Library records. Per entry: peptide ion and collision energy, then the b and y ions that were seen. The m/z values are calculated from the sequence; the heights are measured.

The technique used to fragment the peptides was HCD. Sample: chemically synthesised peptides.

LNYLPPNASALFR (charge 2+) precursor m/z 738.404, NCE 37
175.119=6 [y1]
228.134=99 [b2]
322.187=2 [y2]
391.198=33 [b3]
435.271=2 [y3]
438.240=10 [y8++]
486.767=24 [y9++]
506.309=3 [y4]
593.341=4 [y5]
664.378=6 [y6]
778.421=8 [y7]
875.473=20 [y8]
972.526=100 [y9]
1085.610=6 [y10]
1248.674=3 [y11]

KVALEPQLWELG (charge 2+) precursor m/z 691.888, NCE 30
189.123=65 [y2]
228.171=3 [b2]
299.208=7 [b3]
318.166=10 [y3]
383.727=9 [b7++]
412.292=26 [b4]
440.269=12 [b8++]
504.245=6 [y4]
533.308=23 [b9++]
541.334=58 [b5]
597.830=35 [b10++]
617.329=2 [y5]
638.387=2 [b6]
766.446=32 [b7]
842.441=21 [y7]
879.530=100 [b8]
1065.609=48 [b9]
1194.652=85 [b10]

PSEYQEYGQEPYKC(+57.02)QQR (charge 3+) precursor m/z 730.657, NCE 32
175.119=19 [y1]
185.092=32 [b2]
303.178=8 [y2]
314.135=35 [b3]
360.185=4 [y5++]
431.236=11 [y3]
441.716=2 [y6++]
477.198=16 [b4]
490.243=36 [y7++]
554.764=4 [y8++]
591.267=45 [y4]
605.257=10 [b5]
618.793=2 [y9++]
647.304=24 [y10++]
719.362=26 [y5]
728.836=41 [y11++]
734.299=16 [b6]
793.357=38 [y12++]
857.386=21 [y13++]
882.425=12 [y6]
897.362=5 [b7]
938.918=34 [y14++]
954.384=2 [b8]
979.478=100 [y7]
1003.439=22 [y15++]
1046.955=40 [y16++]
1082.443=3 [b9]
1108.520=20 [y8]
1211.485=4 [b10]
1236.579=7 [y9]
1293.600=22 [y10]
1456.664=12 [y11]
1585.706=6 [y12]

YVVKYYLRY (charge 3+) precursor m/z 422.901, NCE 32
182.081=3 [y1]
263.139=6 [b2]
338.182=6 [y2]
451.266=17 [y3]
453.248=21 [y6++]
490.302=3 [b4]
502.782=4 [y7++]
552.316=3 [y8++]
614.330=45 [y4]
777.393=100 [y5]
905.488=31 [y6]
1004.556=4 [y7]

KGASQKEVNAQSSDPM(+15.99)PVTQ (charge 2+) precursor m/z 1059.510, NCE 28
248.124=16 [y2]
444.245=81 [y4]
472.251=4 [b5]
600.346=9 [b6]
688.333=100 [y6]
715.847=5 [b14++]
729.389=5 [b7]
803.360=5 [y7]
828.457=23 [b8]
837.891=31 [b16++]
886.418=10 [b17++]
890.392=3 [y8]
935.952=75 [b18++]
942.500=8 [b9]
986.476=36 [b19++]
995.463=4 [y19++]
1013.537=12 [b10]
1141.596=27 [b11]
1176.520=5 [y11]
1228.628=7 [b12]
1430.687=53 [b14]

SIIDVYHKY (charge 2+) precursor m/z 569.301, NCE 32
182.081=8 [y1]
201.123=97 [b2]
305.653=2 [y4++]
310.176=32 [y2]
314.207=5 [b3]
355.187=6 [y5++]
412.701=5 [y6++]
429.234=21 [b4]
447.235=62 [y3]
469.243=20 [y7++]
528.303=18 [b5]
610.298=34 [y4]
691.366=4 [b6]
709.367=33 [y5]
824.394=90 [y6]
937.478=100 [y7]

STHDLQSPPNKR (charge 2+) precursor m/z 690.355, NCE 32
175.119=27 [y1]
326.146=24 [b3]
441.173=75 [b4]
514.310=18 [y4]
554.257=28 [b5]
596.315=100 [y10++]
611.362=96 [y5]
646.839=17 [y11++]
682.315=47 [b6]
698.394=81 [y6]
769.348=39 [b7]
826.453=74 [y7]
939.537=68 [y8]
1054.564=60 [y9]

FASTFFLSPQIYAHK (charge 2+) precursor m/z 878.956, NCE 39
147.113=13 [y1]
219.113=100 [b2]
284.172=85 [y2]
306.145=20 [b3]
355.209=49 [y3]
407.193=7 [b4]
428.737=2 [y7++]
472.253=2 [y8++]
518.272=70 [y4]
554.261=7 [b5]
631.356=27 [y5]
759.415=6 [y6]
856.468=62 [y7]
943.500=49 [y8]
1056.584=24 [y9]
1203.652=22 [y10]
1350.720=5 [y11]
1538.800=2 [y13]

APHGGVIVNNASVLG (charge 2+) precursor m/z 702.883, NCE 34
169.097=10 [b2]
189.123=100 [y2]
288.192=6 [y3]
306.156=18 [b3]
363.178=8 [b4]
366.214=12 [b8++]
420.199=4 [b5]
423.235=22 [b9++]
480.257=94 [b10++]
515.775=46 [b11++]
519.267=56 [b6]
559.291=18 [b12++]
632.352=97 [b7]
731.420=98 [b8]
845.463=67 [b9]
959.506=24 [b10]
1030.543=32 [b11]
1117.575=47 [b12]
1216.643=23 [b13]

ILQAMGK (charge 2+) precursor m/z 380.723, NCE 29
147.113=23 [y1]
204.134=72 [y2]
227.175=28 [b2]
324.181=5 [y6++]
335.175=71 [y3]
355.234=5 [b3]
406.212=76 [y4]
534.270=83 [y5]
647.354=100 [y6]

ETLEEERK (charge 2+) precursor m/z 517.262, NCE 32
147.113=14 [y1]
231.098=22 [b2]
303.214=20 [y2]
345.674=9 [y5++]
402.217=35 [y6++]
432.257=27 [y3]
452.740=22 [y7++]
561.299=60 [y4]
690.342=100 [y5]
803.426=73 [y6]

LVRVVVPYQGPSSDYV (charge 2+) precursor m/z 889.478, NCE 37
213.160=4 [b2]
281.150=18 [y2]
369.261=28 [b3]
468.329=16 [b4]
556.335=2 [b10++]
567.398=57 [b5]
666.466=100 [b6]
667.293=9 [y6]
724.315=8 [y7]
763.519=3 [b7]
852.373=1 [y8]
926.582=17 [b8]
1054.641=28 [b9]
1111.662=16 [b10]
1295.747=1 [b12]
1497.806=10 [b14]

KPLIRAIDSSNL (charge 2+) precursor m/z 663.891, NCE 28
132.102=7 [y1]
226.155=15 [b2]
246.145=23 [y2]
333.177=5 [y3]
339.239=8 [b3]
396.776=4 [b7++]
420.209=7 [y4]
452.323=3 [b4]
454.290=23 [b8++]
497.806=9 [b9++]
541.322=20 [b10++]
598.343=100 [b11++]
599.843=23 [y11++]
608.424=4 [b5]
679.461=3 [b6]
792.545=18 [b7]
875.458=12 [y8]
907.572=22 [b8]
988.542=14 [y9]
994.604=8 [b9]
1081.636=17 [b10]
1101.626=22 [y10]
1195.679=11 [b11]
1198.679=79 [y11]

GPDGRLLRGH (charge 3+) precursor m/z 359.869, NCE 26
155.081=4 [b2]
156.077=4 [y1]
404.749=18 [y7++]
462.262=100 [y8++]
510.789=4 [y9++]